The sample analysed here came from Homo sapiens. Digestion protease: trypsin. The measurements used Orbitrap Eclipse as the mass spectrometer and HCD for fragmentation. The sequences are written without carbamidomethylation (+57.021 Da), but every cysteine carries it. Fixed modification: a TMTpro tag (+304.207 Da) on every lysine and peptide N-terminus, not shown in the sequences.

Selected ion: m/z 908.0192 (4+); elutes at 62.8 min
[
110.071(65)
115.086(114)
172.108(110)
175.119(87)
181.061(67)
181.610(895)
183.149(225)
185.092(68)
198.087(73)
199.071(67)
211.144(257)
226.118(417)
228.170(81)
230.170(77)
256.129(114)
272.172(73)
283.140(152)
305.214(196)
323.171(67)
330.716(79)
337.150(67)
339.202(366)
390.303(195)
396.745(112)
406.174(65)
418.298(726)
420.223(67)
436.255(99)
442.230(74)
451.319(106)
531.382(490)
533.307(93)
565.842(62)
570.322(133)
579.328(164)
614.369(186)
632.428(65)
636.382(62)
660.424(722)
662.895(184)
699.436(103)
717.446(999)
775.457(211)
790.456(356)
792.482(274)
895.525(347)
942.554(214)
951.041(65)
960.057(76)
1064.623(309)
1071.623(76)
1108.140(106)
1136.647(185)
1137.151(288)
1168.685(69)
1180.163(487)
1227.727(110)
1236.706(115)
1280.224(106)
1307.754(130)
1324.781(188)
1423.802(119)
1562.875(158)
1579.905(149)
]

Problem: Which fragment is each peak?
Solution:
| m/z | ion |
|---|---|
| 175.119 | y1 |
| 272.172 | y2 |
| 792.482 | y7 |
| 396.745 | y7^2 |
| 565.842 | y10^2 |
| 1227.727 | y11 |
| 614.369 | y11^2 |
| 1324.781 | y12 |
| 662.895 | y12^2 |
| 1579.905 | y15 |
| 790.456 | y15^2 |
| 895.525 | y17^2 |
| 1064.623 | y20^2 |
| 1108.140 | y21^2 |
| 1136.647 | y22^2 |
| 1180.163 | y23^2 |
| 1236.706 | y24^2 |
| 1280.224 | y25^2 |
| 418.298 | b1 |
| 531.382 | b2 |
| 660.424 | b3 |
| 717.446 | b4 |
| 942.554 | b6 |
| 775.457 | y7-NH3 |
| 1307.754 | y12-NH3 |
| 1562.875 | y15-NH3 |
| 951.041 | y18-NH3^2 |
| 699.436 | b4-H2O |
| 390.303 | a1 |
| 632.428 | a3 |
| 183.149 | int PL-CO |
| 185.092 | int SP |
| 211.144 | int PL |
| 226.118 | int PQ |
| 256.129 | int PAS |
| 283.140 | int GPQ |
| 323.171 | int PPQ |
| 339.202 | int PLQ |
| 420.223 | int PPPQ |
| 436.255 | int PLQP |
| 533.307 | int PPPQI |
| 305.214 | intact tag |
| 1137.151 | y22^2 13C |

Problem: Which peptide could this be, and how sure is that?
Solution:
#1 ILEGPQQSLSGSPLQPIPASPPPQIPPGLRPR - 99%

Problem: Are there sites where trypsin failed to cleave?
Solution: None.

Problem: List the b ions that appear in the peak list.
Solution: b1, b2, b3, b4 and b6.

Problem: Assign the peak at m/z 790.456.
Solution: The signal at m/z 790.456 is annotated y15^2: the last 15 residues (PASPPPQIPPGLRPR), charge 2+.